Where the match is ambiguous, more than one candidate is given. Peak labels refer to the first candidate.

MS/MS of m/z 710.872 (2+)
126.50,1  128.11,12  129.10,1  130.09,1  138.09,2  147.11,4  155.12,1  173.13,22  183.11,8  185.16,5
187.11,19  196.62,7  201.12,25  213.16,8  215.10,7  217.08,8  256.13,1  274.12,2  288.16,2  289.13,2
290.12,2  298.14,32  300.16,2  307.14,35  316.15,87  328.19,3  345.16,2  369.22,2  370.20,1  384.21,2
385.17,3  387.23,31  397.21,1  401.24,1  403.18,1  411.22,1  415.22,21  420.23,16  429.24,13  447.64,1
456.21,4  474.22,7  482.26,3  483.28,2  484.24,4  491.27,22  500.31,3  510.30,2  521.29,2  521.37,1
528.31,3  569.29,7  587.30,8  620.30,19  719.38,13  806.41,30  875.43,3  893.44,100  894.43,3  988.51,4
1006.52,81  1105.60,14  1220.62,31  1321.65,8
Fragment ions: y1+ 147.11; y2+ 307.14; y3+ 420.23; y4+ 491.27; y5+ 620.30; y6+ 719.38; y7+ 806.41; y8+ 893.44; y9+ 1006.52; y10+ 1105.60; y11+ 1220.62; b2+ 201.12; b3+ 316.15; b4+ 415.22; b5+ 528.31; y1-H2O+ 129.10; y1-NH3+ 130.09; y2-H2O+ 289.13; y2-NH3+ 290.12; y8-H2O+ 875.43; y9-H2O+ 988.51; b2-H2O+ 183.11; b3-H2O+ 298.14; b4-H2O+ 397.21; b5-H2O+ 510.30; a2+ 173.13; a3+ 288.16; a4+ 387.23; a5+ 500.31; int. VL-CO 185.16; int. SV 187.11; int. VL 213.16; int. DV 215.10; int. TD 217.08; int. LC(+57.02) 274.12; int. VEA 300.16; int. DVL 328.19; int. ALC(+57.02) 345.16; int. SSVE 403.18; int. TDVL 429.24
First choice: VTDVLSSVEALC(+57.02)K 99%
Modified residues: carbamidomethylation on C12
Molecular formula: C60H105N15O22S
Monoisotopic mass: 1419.7279 Da
Bond coverage: 11 of 12
Source protein: CFEM domain-containing protein (SMACR_08019, A0A8S8ZT60)
Residues: 748-760
Neutral mass: 1419.729 Da
Residues whose order the peaks leave open: V1-T2

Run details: Sample source (organism): Sordaria macrospora. The sample: strain: R19027 (wild type); genotype: wild type; genome: PRJNA391581; material: mycelium; time: 7 days; medium: BMM liquid medium; method: trypsin digestion, pH 8. The digesting enzyme was trypsin.